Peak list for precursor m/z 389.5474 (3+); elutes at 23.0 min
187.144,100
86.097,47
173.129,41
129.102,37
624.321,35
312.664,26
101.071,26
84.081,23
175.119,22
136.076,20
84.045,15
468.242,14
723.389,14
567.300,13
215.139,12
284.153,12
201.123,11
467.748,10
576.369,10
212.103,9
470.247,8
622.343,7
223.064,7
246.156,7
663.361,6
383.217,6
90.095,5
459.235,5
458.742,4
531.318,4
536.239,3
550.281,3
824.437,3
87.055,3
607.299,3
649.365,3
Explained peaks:
* 84.045 = imm(Q-NH3)
* 86.097 = imm(L/I)
* 101.071 = imm(Q)
* 173.129 = internal-TV-CO
* 175.119 = y1
* 187.144 = a2
* 201.123 = internal-TV
* 215.139 = b2
* 246.156 = y2
* 284.153 = y5^2+
* 312.664 = y6^2+
* 383.217 = y3
* 467.748 = y9-H2O^2+
* 468.242 = y9-NH3^2+
* 470.247 = y4
* 567.300 = y5
* 607.299 = y6-NH3
* 624.321 = y6
* 723.389 = y7
* 824.437 = y8
Candidate peptides: {"TLQTVGPSHAR": "99%"}
Modified residues: none
Molecular formula: C49H83N17O16
Bond coverage: 9 of 10
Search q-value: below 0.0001
Neutral mass: 1165.620 Da

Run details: Sample source (organism): Mus musculus. Proteolysis was carried out with trypsin. The instrument was Q Exactive HF-X, and the fragmentation method was HCD.